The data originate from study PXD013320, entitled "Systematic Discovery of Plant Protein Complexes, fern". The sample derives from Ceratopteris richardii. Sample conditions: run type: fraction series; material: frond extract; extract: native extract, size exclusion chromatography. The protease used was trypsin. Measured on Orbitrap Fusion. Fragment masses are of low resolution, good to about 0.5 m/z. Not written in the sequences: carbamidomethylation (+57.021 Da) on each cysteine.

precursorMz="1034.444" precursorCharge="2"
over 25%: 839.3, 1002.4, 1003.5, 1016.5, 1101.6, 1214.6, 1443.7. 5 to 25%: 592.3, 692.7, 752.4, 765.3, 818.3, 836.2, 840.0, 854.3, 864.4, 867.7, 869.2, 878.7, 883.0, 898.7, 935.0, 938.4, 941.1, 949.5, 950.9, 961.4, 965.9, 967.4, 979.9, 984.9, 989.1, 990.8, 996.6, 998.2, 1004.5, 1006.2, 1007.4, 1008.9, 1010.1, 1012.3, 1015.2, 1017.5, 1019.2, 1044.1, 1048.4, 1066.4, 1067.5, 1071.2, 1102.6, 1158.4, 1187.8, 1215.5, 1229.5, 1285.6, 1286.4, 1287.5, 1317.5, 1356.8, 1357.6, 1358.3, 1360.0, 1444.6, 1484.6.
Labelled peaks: 592.3 = y6, 752.4 = y7, 765.3 = b8-H2O, 836.2 = b9-H2O, 839.3 = y8, 854.3 = b9, 967.4 = b10, 1002.4 = y9, 1003.5 = y9 iso1, 1048.4 = b11-H2O, 1066.4 = b11, 1101.6 = y10, 1102.6 = y10 iso1, 1214.6 = y11, 1215.5 = y11 iso1, 1229.5 = b12, 1285.6 = y12, 1286.4 = y12 iso1, 1443.7 = y14, 1444.6 = y14 iso1
Candidate sequences:
  SDDGSYSAALVYSCTEGTGK	very high, 99%
Chemical formula: C85H130N22O36S | Theoretical neutral mass: 2066.8739 Da | Share of listed intensity explained: 54% | Bond coverage: 8 of 19 | Protein's organism: Ceratopteris richardii | Precursor neutral mass: 2066.873 Da | Order not fixed by the main ion series: S1-Y6, S7-A8, T15-K20